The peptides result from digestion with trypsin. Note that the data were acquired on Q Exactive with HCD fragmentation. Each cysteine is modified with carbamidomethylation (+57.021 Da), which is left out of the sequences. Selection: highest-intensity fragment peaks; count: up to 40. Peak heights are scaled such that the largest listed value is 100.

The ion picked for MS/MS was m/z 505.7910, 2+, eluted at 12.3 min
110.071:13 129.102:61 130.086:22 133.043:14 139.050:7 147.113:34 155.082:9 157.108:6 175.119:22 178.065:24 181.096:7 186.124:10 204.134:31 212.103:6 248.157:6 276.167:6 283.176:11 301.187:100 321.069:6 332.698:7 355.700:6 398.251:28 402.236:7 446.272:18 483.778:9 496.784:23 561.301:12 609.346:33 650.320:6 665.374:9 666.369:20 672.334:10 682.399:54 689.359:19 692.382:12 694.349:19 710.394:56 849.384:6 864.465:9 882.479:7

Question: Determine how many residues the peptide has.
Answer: 10 residues.

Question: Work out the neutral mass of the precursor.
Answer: The expression (m/z − 1.00728) × 2 evaluates to 1009.567 Da.

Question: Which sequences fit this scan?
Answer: RGLAPNTPGK
ID confidence: confident
Competing matches: none in contention

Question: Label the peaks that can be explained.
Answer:
301.187  y3
129.102  y1-H2O
710.394  b7
682.399  a7
147.113  y1
609.346  b6
204.134  y2
398.251  b4
496.784  precursor-H2O++
130.086  y1-NH3
692.382  b7-H2O
283.176  y3-H2O
186.124  y2-H2O
864.465  b9
155.082  internal-PG
402.236  y4
355.700  b7++
212.103  internal-PN
248.157  b5++

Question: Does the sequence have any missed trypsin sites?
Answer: 1 altogether: after R1.